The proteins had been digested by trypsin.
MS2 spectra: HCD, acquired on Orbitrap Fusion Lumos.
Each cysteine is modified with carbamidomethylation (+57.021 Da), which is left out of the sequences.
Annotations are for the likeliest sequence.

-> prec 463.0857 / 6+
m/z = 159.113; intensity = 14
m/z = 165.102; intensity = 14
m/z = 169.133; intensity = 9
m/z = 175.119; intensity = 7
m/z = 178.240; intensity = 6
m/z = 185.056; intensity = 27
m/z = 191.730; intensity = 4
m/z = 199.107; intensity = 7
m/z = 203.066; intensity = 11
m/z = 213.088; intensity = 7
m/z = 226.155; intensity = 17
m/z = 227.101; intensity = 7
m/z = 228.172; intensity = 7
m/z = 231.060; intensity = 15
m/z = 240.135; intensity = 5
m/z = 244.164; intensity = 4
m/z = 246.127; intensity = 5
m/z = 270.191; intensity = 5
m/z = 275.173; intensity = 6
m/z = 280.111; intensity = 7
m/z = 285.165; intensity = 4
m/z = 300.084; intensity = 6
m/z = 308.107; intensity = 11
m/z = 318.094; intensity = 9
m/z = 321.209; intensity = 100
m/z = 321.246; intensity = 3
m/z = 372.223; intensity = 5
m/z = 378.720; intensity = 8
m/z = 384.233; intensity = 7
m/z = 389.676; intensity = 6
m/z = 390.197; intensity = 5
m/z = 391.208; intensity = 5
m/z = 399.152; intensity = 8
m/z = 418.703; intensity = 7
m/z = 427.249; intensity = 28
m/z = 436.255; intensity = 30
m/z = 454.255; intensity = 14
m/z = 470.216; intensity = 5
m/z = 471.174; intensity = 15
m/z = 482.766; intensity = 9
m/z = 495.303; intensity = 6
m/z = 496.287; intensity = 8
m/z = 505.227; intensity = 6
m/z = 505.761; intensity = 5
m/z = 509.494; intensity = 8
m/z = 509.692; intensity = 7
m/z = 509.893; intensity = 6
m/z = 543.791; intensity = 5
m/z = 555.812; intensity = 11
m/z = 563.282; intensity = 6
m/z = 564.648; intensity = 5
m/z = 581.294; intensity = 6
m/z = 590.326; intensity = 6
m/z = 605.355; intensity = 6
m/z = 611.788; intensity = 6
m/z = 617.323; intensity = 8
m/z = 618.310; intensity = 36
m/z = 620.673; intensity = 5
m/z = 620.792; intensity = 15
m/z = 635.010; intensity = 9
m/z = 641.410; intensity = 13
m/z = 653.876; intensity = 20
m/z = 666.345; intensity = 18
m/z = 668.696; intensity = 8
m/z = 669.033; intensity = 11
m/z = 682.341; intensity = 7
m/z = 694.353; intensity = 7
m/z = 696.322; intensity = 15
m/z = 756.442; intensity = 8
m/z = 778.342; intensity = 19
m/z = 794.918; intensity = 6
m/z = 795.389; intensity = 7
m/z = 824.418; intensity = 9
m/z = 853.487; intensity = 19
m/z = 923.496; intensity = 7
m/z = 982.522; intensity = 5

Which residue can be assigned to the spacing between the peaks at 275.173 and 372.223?
The observed gap, 97.050, agrees with the residue mass of proline (P), 97.053.

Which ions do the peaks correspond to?
* 275.173 = y2 +QK
* 372.223 = y3 +P
* 641.410 = y5 +IR
* 321.209 = y5²⁺
* 756.442 = y6 +D
* 378.720 = y6²⁺
* 853.487 = y7 +P
* 427.249 = y7²⁺
* 285.165 = y7³⁺
* 982.522 = y8 +E
* 555.812 = y9²⁺ +K
* 605.355 = y10²⁺ +V
* 653.876 = y11²⁺ +P
* 436.255 = y11³⁺
* 668.696 = y17³⁺
* 231.060 = b2 +DD
* 318.094 = b3 +S
* 563.282 = b10²⁺
* 620.792 = b11²⁺ +D
* 482.766 = y8-H2O²⁺
* 300.084 = b3-H2O
* 399.152 = b4-H2O
* 611.788 = b11-H2O²⁺
* 203.066 = a2
* 199.107 = int PE-CO
* 213.088 = int PD
* 226.155 = int KP
* 227.101 = int PE
* 228.172 = int VK
* 270.191 = int IR
* 471.174 = int PEED
* 495.303 = int IRPQ
* 581.294 = int PKPEE
* 666.345 = int PVKEPD
* 696.322 = int PKPEED
* 669.033 = y17³⁺+i

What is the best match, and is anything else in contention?
DDSVKPKPEEDVKPVKEPDIRPQK, almost certain

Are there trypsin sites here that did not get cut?
missed=1; after K16.